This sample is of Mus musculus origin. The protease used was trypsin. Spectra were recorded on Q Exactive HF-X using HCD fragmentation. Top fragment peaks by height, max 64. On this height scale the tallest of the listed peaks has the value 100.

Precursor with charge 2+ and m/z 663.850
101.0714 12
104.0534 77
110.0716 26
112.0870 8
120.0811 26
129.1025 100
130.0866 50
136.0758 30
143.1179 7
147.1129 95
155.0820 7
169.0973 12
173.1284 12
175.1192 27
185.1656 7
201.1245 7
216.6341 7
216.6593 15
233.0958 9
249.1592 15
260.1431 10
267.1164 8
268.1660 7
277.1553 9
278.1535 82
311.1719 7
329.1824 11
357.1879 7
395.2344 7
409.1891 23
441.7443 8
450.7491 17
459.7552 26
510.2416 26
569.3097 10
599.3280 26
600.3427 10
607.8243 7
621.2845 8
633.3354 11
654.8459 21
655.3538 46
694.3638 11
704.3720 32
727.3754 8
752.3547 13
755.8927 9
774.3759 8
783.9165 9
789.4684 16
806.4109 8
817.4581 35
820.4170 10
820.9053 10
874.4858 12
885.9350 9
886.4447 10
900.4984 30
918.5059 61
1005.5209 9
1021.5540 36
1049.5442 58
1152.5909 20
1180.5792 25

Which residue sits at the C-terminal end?
Lysine [K].

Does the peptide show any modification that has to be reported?
No, nothing to report.

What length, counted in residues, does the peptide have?
Residue count: 11.

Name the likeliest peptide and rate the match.
EARYIAITMMK
Match probability: 99%

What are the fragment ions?
129.1025 y1-H2O; 147.1129 y1; 278.1535 y2; 104.0534 immonium M; 918.5059 b8; 1049.5442 b9; 130.0866 y1-NH3; 1021.5540 a9; 817.4581 b7; 704.3720 b6; 136.0758 immonium Y; 900.4984 b8-H2O; 459.7552 b8^2+; 510.2416 y4; 599.3280 y10^2+; 1180.5792 b10; 409.1891 y3; 654.8459 p-H2O^2+; 1152.5909 a10; 450.7491 b8-H2O^2+; 249.1592 int(YI-CO); 694.3638 y6; 633.3354 b5; 260.1431 y2-H2O; 277.1553 int(YI); 233.0958 int(TM); 112.0870 immonium R-NH3; 357.1879 b3